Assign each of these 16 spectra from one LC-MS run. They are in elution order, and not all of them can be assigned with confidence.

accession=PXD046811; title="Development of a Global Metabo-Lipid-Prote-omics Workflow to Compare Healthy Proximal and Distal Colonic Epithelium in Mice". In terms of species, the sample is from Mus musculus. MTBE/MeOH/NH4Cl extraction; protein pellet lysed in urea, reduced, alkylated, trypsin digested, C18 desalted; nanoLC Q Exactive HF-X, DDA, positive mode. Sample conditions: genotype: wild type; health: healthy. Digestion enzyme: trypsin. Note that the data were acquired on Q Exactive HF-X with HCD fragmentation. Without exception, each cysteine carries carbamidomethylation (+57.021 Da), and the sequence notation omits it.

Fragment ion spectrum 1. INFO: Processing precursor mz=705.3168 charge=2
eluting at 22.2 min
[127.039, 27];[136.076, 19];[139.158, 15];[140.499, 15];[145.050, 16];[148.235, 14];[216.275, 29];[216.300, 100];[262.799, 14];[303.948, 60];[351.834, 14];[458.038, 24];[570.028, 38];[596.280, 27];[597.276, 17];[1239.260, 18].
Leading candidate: KMDPPDEVCYR, tentative
Ions assigned:
597.276 → y4
136.076 → immonium Y

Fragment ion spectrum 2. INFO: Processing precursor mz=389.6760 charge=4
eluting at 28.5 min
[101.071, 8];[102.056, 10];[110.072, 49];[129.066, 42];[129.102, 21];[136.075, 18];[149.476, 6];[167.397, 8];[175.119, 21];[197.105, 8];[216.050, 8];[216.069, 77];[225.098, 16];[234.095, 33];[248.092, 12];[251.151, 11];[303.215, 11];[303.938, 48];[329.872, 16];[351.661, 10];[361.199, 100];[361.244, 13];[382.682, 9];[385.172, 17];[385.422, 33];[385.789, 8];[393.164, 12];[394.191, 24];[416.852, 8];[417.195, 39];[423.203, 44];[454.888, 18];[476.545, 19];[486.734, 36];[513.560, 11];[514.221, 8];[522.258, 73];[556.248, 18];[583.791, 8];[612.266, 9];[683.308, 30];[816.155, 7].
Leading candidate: unknown

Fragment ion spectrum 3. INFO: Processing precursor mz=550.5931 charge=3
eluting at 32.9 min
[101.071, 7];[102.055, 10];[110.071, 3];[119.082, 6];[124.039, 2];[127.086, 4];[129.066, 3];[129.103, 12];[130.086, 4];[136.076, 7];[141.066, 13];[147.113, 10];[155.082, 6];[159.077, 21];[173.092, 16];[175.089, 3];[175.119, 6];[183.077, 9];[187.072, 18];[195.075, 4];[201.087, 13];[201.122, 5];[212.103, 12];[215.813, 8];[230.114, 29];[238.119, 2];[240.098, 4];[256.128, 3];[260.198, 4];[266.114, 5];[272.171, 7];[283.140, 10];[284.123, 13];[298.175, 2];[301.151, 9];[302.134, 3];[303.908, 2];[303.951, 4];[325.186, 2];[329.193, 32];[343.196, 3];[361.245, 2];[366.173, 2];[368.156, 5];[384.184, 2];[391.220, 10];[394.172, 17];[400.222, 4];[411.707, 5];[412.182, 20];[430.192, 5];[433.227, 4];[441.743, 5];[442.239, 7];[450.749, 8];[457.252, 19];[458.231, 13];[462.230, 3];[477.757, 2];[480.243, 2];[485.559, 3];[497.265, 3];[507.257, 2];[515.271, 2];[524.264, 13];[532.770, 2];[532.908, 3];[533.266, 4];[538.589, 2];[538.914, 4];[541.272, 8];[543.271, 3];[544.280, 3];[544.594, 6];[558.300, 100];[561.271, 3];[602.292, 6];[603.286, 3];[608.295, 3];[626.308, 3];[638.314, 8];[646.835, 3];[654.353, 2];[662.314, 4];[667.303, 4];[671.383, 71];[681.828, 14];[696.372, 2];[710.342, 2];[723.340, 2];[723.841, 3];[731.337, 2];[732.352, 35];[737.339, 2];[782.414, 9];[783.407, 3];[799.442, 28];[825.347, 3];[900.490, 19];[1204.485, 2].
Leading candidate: GETSGRVDDNEETIK, good
Bonds covered: 6 of 14
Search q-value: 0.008
Source protein: Adenylate kinase isoenzyme 1 (Ak1, Q9R0Y5)
Ions assigned:
147.113 → y1
260.198 → y2
361.245 → y3
638.314 → y11^2
681.828 → y12^2
732.352 → y13^2
187.072 → b2
129.103 → y1-H2O
130.086 → y1-NH3
723.340 → y13-H2O^2
723.841 → y13-NH3^2
159.077 → a2
544.594 → parent-H2O^3
102.055 → immonium E
Further peaks fit a co-eluting peptide: EATQITQGPR (2+), giving y1 175.119, b2 201.087, y2 272.171, b3 302.134, y3 329.193, b4 430.192, y4 457.252, y5 558.300, y6 671.383, y7 799.442, y8 900.490

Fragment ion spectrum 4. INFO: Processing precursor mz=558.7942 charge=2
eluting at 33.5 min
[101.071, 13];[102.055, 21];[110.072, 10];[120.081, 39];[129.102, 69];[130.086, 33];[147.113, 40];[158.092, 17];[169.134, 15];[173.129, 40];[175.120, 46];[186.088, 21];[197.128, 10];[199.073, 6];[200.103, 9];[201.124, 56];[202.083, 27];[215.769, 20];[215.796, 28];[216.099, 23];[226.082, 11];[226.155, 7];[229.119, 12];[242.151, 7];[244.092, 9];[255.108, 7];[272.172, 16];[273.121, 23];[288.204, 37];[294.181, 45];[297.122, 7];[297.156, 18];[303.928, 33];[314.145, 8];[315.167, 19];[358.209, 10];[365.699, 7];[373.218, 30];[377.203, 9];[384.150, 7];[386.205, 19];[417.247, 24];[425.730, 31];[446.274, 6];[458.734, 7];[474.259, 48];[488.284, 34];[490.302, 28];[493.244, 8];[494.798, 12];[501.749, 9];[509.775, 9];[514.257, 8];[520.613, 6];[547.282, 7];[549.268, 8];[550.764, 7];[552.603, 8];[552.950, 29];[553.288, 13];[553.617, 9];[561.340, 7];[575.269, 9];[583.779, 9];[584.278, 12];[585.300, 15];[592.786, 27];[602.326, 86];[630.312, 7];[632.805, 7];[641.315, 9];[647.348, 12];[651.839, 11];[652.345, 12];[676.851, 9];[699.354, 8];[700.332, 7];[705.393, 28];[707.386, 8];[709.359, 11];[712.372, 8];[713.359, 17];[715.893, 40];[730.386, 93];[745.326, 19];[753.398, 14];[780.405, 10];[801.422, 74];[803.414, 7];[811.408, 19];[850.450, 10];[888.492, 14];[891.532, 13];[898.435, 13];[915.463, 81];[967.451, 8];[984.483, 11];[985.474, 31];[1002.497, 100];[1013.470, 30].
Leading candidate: none found

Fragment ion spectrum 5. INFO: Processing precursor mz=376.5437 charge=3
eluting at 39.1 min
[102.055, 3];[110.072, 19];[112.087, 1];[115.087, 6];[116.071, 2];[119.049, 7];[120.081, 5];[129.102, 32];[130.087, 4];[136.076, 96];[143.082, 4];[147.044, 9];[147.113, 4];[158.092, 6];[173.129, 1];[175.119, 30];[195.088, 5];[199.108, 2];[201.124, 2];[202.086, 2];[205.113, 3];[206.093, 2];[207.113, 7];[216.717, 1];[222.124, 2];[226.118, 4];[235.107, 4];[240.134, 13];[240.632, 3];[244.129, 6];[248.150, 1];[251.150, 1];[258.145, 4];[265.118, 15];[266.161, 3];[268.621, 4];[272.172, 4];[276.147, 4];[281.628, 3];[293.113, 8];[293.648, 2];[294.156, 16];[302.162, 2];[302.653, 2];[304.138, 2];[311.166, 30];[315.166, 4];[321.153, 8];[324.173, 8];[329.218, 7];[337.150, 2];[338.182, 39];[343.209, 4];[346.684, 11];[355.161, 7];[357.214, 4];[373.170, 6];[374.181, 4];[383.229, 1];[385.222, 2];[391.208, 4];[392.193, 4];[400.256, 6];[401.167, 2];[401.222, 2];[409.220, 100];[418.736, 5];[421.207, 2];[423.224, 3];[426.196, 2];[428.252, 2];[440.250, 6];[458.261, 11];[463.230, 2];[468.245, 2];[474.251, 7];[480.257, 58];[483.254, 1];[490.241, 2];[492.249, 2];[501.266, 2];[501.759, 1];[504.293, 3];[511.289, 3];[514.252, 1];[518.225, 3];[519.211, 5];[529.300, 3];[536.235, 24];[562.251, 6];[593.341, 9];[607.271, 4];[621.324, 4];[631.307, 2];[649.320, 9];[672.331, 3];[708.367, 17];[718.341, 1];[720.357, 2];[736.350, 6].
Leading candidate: YKKDIAAYR, good
Bonds covered: 7 of 8
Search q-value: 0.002
Source protein: HMG-L6 (Hmgl6, Q8CH24)
Ions assigned:
175.119 → y1
338.182 → y2
409.220 → y3
205.113 → y3^2
480.257 → y4
240.632 → y4^2
593.341 → y5
708.367 → y6
418.736 → y7^2
158.092 → y1-NH3
321.153 → y2-NH3
391.208 → y3-H2O
392.193 → y3-NH3
463.230 → y4-NH3
115.087 → int AA-CO
143.082 → int AA
207.113 → int AY-CO
235.107 → int AY
244.129 → int KD
357.214 → int KDI
428.252 → int KDIA
112.087 → immonium R-NH3
136.076 → immonium Y

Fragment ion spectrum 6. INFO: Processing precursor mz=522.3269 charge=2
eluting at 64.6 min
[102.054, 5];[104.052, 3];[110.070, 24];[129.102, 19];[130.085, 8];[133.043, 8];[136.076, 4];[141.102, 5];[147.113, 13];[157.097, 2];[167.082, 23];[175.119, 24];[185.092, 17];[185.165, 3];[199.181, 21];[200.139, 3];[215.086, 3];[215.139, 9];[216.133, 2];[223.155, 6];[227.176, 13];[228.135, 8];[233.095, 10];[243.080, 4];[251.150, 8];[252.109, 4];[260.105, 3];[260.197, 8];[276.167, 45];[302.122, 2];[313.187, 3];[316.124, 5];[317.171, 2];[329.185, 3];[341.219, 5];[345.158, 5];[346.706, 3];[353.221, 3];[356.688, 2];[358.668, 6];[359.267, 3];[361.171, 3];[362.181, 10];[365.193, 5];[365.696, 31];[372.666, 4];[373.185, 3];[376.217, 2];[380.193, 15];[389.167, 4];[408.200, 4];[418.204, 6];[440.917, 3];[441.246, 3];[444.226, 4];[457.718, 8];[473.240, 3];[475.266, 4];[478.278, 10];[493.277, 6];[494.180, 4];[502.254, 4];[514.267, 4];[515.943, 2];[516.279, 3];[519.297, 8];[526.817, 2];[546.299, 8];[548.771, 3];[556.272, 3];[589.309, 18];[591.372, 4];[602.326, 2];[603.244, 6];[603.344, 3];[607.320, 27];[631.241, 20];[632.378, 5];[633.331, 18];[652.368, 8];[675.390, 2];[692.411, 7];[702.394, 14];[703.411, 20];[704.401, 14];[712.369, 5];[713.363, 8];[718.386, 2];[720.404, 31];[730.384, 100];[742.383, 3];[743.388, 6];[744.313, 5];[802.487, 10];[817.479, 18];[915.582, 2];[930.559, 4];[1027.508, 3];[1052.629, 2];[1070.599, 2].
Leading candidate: ILLTNIQTK, good
Bonds covered: 6 of 8
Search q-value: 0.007
Source protein: Bifunctional coenzyme A synthase (Coasy, Q9DBL7)
Ions assigned:
147.113 → y1
376.217 → y3
603.344 → y5
704.401 → y6
817.479 → y7
930.559 → y8
227.176 → b2
129.102 → y1-H2O
130.085 → y1-NH3
199.181 → a2
Further peaks fit a co-eluting peptide: EMGGHHIVALCVLK (3+), giving y2 260.197, y3 359.267, y4 519.297, y5 632.378, y7 802.487, y9 1052.629

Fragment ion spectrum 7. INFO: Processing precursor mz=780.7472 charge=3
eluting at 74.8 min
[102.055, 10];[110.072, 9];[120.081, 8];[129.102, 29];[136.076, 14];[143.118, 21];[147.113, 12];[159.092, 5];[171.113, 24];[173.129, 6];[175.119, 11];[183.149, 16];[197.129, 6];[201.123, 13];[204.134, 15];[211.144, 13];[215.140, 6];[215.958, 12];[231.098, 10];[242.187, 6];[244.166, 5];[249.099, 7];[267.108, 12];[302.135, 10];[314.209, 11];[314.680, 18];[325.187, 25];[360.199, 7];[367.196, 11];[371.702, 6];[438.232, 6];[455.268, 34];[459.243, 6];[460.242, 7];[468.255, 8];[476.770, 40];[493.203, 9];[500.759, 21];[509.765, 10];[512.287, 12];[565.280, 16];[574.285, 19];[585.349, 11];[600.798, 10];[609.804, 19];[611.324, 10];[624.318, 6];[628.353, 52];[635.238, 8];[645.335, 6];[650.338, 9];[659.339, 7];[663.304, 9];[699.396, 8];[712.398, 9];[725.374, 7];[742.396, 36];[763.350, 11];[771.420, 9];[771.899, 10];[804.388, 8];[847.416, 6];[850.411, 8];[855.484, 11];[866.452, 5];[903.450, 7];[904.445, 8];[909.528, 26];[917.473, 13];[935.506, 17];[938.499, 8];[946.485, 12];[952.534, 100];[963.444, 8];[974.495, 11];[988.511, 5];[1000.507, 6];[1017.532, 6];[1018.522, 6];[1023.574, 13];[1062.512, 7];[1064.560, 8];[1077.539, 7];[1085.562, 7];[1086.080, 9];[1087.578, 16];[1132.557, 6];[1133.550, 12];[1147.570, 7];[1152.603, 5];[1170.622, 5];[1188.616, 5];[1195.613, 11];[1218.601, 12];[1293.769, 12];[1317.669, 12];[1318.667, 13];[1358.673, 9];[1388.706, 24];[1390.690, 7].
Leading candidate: no confident match

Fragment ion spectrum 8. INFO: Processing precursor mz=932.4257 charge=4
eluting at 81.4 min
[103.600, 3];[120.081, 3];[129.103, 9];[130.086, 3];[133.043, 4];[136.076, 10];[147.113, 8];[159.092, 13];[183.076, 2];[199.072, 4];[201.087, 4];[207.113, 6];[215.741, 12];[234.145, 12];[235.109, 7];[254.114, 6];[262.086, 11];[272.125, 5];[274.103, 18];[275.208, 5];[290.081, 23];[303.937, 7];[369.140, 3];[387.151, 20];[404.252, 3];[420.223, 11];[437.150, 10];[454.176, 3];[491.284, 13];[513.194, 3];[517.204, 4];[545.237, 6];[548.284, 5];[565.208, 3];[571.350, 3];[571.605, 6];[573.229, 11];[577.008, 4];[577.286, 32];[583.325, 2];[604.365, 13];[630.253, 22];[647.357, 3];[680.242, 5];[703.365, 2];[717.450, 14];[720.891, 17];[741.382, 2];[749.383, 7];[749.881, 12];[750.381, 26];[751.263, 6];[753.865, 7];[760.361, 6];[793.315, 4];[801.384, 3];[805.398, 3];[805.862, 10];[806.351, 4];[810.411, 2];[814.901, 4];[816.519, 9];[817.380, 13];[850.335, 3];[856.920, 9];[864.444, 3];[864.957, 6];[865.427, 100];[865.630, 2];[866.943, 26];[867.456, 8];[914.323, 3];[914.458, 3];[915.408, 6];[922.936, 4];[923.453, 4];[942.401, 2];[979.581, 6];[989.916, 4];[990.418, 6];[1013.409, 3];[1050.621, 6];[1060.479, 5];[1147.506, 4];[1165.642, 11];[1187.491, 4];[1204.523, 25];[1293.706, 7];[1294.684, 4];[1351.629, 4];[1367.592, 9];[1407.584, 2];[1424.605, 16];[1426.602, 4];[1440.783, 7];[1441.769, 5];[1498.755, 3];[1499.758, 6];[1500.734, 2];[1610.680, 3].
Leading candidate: unknown

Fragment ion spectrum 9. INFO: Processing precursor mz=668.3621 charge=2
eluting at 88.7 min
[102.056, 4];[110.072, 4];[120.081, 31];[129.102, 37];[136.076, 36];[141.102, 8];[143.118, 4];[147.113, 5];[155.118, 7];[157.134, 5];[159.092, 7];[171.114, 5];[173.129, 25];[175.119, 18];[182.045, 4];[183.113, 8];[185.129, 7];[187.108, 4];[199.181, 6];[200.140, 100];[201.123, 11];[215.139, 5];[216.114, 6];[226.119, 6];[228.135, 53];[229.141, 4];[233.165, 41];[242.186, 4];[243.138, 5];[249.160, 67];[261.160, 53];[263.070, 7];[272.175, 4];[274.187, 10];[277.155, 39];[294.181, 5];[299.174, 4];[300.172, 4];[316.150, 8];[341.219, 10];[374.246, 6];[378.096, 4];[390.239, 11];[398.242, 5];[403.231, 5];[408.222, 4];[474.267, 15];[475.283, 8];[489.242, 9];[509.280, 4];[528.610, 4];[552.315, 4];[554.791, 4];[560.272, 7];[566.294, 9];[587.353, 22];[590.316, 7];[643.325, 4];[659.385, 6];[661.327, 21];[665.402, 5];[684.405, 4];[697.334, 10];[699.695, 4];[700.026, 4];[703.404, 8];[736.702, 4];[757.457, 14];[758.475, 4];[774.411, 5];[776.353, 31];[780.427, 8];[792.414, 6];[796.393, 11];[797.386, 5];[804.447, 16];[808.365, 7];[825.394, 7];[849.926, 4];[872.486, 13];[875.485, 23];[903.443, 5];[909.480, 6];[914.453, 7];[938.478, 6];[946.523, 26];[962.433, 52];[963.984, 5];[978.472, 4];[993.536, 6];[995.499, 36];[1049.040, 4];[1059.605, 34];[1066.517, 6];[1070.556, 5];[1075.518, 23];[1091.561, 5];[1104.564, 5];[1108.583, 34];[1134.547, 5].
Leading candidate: no peptide assigned
Some peaks fit a peptide that may have been co-isolated: FLIWDTAGQER (2+), giving y1 175.119, b2 261.160, b3 374.246, y4 489.242, y6 661.327, y7 776.353, y8 962.433, y9 1075.518

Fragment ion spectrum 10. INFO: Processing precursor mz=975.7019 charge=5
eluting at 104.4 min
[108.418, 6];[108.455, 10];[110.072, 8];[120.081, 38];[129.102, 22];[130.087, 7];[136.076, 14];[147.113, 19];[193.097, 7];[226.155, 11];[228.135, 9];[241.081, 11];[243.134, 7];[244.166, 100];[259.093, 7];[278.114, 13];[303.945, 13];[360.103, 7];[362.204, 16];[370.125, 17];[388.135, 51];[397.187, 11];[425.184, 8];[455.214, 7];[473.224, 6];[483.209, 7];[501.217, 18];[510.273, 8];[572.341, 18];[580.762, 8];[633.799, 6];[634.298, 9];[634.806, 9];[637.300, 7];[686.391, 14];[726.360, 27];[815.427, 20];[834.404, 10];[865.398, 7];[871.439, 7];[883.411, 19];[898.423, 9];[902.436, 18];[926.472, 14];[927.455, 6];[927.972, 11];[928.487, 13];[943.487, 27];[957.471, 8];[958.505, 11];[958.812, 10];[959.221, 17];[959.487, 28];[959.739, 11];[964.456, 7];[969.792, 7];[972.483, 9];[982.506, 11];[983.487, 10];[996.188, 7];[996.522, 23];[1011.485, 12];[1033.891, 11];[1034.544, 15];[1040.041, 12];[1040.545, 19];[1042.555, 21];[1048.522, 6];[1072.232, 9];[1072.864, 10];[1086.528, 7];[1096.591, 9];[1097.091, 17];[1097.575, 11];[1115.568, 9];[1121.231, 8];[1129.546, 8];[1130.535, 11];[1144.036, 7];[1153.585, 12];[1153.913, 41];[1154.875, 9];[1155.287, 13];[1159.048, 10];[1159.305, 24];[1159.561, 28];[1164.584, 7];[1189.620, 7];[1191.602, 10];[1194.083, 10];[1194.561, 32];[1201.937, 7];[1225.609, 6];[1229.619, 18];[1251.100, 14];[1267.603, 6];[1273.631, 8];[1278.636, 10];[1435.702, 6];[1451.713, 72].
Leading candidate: unidentified
Some peaks fit a peptide that may have been co-isolated: EEEIPETISFEMLDAAK (2+), giving y1 147.113, b2 259.093, b3 388.135, b4 501.217, y9 1011.485, y11 1225.609, y13 1451.713

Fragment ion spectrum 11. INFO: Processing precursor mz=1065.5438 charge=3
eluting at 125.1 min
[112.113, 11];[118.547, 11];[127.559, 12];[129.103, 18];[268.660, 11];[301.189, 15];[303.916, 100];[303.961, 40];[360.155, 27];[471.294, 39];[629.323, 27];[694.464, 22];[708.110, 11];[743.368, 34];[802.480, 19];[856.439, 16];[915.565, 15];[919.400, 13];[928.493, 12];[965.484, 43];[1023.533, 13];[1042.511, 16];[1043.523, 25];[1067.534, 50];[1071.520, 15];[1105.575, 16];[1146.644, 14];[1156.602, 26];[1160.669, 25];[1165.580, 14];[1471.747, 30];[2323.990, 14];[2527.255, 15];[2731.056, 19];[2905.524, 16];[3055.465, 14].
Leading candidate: no confident match

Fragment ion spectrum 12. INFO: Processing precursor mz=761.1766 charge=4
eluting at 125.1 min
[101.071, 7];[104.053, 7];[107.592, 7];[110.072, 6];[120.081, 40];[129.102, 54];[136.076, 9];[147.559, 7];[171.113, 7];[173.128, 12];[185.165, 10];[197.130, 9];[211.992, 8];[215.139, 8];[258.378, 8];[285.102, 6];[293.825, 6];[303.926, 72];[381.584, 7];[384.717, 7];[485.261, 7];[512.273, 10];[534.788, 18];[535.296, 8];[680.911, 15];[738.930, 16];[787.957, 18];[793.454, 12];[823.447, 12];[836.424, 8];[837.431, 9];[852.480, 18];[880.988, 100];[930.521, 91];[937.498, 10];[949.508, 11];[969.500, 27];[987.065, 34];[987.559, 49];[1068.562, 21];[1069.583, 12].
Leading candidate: no confident match

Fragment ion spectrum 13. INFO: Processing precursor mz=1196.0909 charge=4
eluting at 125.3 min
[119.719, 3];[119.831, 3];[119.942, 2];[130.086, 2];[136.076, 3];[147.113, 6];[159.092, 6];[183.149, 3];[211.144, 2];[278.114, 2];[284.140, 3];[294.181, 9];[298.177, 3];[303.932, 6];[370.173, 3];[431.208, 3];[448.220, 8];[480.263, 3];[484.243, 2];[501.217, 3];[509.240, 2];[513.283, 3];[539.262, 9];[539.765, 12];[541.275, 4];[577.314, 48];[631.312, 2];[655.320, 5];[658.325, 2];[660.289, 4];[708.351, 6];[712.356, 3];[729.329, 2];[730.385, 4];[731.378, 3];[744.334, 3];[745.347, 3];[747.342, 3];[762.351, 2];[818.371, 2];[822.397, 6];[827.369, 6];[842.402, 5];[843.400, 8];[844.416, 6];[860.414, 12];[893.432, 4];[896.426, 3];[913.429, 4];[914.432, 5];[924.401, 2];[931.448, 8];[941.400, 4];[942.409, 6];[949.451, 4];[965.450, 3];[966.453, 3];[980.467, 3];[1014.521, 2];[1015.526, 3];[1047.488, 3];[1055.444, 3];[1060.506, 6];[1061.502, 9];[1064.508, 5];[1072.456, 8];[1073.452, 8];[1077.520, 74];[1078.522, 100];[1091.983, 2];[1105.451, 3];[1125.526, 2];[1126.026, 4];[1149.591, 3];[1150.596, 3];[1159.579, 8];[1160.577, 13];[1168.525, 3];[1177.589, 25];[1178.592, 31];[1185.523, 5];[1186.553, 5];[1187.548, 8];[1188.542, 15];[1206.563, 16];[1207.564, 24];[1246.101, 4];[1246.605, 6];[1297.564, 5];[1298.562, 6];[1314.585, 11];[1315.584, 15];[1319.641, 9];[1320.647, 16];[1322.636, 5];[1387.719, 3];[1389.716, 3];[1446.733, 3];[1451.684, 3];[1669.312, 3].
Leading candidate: not identified

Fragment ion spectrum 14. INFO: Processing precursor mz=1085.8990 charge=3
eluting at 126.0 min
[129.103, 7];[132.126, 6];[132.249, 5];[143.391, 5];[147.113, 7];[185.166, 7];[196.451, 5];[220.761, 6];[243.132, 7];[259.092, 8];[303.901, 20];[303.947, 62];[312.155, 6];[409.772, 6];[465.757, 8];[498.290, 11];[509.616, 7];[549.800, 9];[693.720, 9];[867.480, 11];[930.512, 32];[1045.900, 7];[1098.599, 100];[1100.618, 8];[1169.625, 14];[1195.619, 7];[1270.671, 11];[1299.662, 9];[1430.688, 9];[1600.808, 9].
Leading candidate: ELVGVLQQLGFDISEEEVTAPAPATCQILK, good
Bonds covered: 8 of 29
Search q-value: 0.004
Source protein: Phospholysine phosphohistidine inorganic pyrophosphate phosphatase (Lhpp, Q9D7I5)
Ions assigned:
147.113 → y1
930.512 → y8
465.757 → y8^2
1098.599 → y10
549.800 → y10^2
1169.625 → y11
1270.671 → y12
243.132 → b2
498.290 → b5
867.480 → b8
129.103 → y1-H2O
259.092 → int EE

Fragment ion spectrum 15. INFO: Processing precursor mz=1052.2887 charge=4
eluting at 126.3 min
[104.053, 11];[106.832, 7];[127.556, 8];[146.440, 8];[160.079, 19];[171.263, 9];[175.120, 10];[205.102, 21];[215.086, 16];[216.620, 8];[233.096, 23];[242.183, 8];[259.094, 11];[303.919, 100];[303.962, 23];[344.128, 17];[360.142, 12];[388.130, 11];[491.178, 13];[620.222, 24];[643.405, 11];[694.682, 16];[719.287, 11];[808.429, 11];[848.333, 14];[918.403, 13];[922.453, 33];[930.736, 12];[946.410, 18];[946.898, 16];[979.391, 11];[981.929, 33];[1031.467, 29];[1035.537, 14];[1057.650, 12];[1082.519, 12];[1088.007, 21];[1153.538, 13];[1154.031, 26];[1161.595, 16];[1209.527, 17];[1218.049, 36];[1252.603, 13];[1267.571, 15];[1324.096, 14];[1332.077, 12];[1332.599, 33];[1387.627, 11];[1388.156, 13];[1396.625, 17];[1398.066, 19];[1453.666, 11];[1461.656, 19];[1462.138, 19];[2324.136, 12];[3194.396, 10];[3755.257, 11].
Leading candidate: unidentified

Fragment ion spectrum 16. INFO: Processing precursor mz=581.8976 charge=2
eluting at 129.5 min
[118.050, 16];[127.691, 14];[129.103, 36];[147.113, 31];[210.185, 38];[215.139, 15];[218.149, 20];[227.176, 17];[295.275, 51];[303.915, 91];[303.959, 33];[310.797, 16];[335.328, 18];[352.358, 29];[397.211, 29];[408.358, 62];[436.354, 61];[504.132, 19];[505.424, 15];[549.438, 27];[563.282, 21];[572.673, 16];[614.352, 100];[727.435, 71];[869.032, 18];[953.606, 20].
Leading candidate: no confident match